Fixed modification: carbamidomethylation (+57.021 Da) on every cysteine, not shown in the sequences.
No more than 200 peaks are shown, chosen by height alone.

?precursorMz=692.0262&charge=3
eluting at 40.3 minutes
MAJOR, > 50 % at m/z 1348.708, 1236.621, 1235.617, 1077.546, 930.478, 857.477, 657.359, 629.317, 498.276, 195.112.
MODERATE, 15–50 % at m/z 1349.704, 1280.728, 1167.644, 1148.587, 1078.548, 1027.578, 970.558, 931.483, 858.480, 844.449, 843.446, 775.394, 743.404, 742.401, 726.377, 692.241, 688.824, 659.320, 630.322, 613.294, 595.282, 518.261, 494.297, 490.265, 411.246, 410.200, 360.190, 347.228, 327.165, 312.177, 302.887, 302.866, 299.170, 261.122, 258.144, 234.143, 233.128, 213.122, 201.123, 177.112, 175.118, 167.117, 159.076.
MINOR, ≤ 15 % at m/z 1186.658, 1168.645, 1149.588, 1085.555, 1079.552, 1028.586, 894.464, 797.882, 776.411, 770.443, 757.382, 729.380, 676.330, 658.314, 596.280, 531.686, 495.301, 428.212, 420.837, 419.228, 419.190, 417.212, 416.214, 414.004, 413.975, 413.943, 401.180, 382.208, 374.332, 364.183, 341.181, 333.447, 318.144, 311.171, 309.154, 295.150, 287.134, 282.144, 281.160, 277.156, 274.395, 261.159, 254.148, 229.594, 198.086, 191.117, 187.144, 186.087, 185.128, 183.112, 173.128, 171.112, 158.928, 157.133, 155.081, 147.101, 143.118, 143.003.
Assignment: (ac)-LGNTQGIISAFSTIMSVHR - probable
Mods: acetylation on the N-terminus | Monoisotopic mass: 2073.0677 Da | Intensity explained: 54% | Bonds covered: 16 of 18 | Protein's organism: Mus musculus | Neutral mass: 2073.057 Da | Order taken from the database: L1-G2, Q5-G6
Ions assigned:
- 175.118: y(1)
- 312.177: y(2)
- 411.246: y(3)
- 498.276: y(4)
- 629.317: y(5)
- 742.401: y(6)
- 843.446: y(7)
- 930.478: y(8)
- 1077.546: y(9)
- 1148.587: y(10)
- 1235.617: y(11)
- 1348.708: y(12)
- 213.122: b(2)
- 327.165: b(3)
- 428.212: b(4)
- 613.294: b(6)
- 726.377: b(7)
- 295.150: y(2)-NH3
- 195.112: b(2)-H2O
- 309.154: b(3)-H2O
- 410.200: b(4)-H2O
- 595.282: b(6)-H2O
- 185.128: a(2)
- 299.170: a(3)
- 143.118: int(GI-CO)
- 159.076: int(SA)
- 171.112: int(GI)
- 173.128: int(IS-CO)
- 183.112: int(IS-H2O)
- 186.087: int(QG)
- 201.123: int(IS)
- 287.134: int(TQG)
- 401.180: int(GNTQ)
- 419.228: int(ISAF)
- 596.280: b(6)-H2O iso1
- 630.322: y(5) iso1
- 743.404: y(6) iso1
- 844.449: y(7) iso1
- 931.483: y(8) iso1
- 1078.548: y(9) iso1
- 1079.552: y(9) iso2
- 1149.588: y(10) iso1
- 1236.621: y(11) iso1
- 1349.704: y(12) iso1

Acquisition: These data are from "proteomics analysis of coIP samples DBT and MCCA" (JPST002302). The specimen is from Mus musculus. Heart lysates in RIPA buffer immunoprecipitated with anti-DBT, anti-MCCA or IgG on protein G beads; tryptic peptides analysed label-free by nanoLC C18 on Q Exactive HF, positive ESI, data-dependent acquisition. Sample conditions: treatment: anti-DBT antibody pull-down. Proteins were cut into peptides with trypsin. Fragmentation was done with HCD.